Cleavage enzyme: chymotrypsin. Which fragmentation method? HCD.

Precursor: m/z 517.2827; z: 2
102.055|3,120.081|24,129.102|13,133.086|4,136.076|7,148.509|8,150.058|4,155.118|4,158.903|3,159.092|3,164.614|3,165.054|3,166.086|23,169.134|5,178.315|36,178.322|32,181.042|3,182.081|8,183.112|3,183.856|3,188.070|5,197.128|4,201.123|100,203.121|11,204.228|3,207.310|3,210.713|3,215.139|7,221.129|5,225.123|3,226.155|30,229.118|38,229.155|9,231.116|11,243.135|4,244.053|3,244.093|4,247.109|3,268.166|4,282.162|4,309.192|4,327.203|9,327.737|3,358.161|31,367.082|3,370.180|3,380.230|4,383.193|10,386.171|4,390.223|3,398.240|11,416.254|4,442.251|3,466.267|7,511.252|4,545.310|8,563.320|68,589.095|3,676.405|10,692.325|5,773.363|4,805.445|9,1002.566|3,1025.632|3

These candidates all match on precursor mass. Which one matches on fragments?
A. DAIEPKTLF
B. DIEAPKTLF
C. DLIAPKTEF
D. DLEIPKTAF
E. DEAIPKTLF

Option D. Ion types: b and y; matched: 1 for A, 5 for B, 3 for C, 8 for D and 1 for E.

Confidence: 99%
Fragment ions: 201.123 a2, 563.320 y5, 229.118 b2, 358.161 b3, 226.155 internal PK, 120.081 Imm-F, 166.086 y1, 398.240 internal PKTA, 676.405 y6, 327.203 internal PKT, 805.445 y7, 545.310 y5-18, 215.139 internal LE-28, 466.267 y4, 243.135 internal LE, 309.192 internal PKT-18, 282.162 y5(2+), 102.055 Imm-E, 225.123 y4-17(2+), 390.223 b7-18(2+)